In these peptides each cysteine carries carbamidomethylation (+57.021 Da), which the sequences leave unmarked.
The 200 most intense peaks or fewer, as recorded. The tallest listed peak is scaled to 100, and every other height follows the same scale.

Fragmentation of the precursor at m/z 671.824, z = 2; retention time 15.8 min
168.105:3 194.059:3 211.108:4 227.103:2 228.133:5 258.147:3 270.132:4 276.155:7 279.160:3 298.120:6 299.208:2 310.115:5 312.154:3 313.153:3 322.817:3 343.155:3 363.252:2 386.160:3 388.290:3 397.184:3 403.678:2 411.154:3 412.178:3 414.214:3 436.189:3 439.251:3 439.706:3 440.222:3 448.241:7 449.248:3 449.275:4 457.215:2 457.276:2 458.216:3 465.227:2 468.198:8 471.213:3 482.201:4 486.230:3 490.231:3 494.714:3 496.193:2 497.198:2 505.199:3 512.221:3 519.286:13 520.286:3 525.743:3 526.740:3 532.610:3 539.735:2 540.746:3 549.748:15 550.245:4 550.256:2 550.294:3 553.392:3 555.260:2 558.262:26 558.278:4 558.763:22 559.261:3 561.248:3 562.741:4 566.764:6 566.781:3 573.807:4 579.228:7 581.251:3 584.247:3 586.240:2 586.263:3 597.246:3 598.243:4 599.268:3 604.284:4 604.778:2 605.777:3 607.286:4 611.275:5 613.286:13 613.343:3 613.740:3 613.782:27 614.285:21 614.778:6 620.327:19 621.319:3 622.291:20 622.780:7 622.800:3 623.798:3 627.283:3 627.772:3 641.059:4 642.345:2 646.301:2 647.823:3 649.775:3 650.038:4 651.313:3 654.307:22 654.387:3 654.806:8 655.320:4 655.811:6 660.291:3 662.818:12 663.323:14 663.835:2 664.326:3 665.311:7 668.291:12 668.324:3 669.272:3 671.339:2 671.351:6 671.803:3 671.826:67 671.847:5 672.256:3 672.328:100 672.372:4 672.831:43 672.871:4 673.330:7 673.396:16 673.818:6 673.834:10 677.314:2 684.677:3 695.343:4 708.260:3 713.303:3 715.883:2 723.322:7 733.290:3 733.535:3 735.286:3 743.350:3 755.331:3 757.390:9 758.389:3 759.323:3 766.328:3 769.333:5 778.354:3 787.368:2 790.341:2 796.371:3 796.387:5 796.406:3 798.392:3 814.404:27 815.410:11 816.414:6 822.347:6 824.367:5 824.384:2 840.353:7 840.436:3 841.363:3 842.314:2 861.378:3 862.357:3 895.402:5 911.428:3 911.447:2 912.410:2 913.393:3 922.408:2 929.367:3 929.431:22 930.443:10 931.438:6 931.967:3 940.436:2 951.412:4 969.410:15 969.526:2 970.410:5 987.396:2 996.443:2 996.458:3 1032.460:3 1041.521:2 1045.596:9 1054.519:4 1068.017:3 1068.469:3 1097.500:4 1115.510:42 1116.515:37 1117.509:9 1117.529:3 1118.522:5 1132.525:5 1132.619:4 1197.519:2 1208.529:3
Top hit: VQWDGHTATAEK
Confidence: 99%
Runners-up: none
Modifications: none
Molecular formula: C58H87N17O20
Explained intensity: 56%
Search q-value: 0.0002
Precursor neutral mass: 1341.633 Da
Order not shown by the fragments: E11-K12
Annotation:
p²⁺ isotope 672.328
p²⁺ 671.826
p²⁺ 2nd isotope 672.831
y10 1115.510
y10 isotope 1116.515
y11-NH3²⁺ 613.782
y8 814.404
y10²⁺ 558.262
y9 929.431
y10²⁺ isotope 558.763
y11-NH3²⁺ isotope 614.285
y11²⁺ 622.291
y6 620.327
y10-NH3²⁺ 549.748
p-H2O²⁺ isotope 663.323
y11-H2O²⁺ 613.286
y5 519.286
p-H2O²⁺ 662.818
y8 isotope 815.410
y9 isotope 930.443
y7 757.390
y10 2nd isotope 1117.509
y2 276.155
b6 723.322
y4 448.241
p²⁺ 3rd isotope 673.330
y9 2nd isotope 931.438
y8 2nd isotope 816.414
b8 895.402
internal DGH 310.115
b2 228.133
b7 824.367
y8-H2O 796.387
y10-H2O 1097.500
b2-NH3 211.108
y10-NH3²⁺ isotope 550.245
a7 796.371
b9 996.458
y2-H2O 258.147
y4 isotope 449.248
b5 586.263
y9-H2O 911.428
b3 414.214
y5 isotope 520.286
b4-NH3 512.221
b10-NH3²⁺ 525.743
y10²⁺ 2nd isotope 559.261
b3-NH3 397.184
y7 isotope 758.389
b7-H2O²⁺ 403.678
y9²⁺ 465.227
internal WDGH 496.193
y9-NH3 912.410

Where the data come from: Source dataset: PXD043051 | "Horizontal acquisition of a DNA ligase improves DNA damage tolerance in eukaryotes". This sample is of Adineta vaga origin. Conditions of this sample: material: whole animal soluble protein extract. enzyme=trypsin. MS/MS acquired on timsTOF Pro.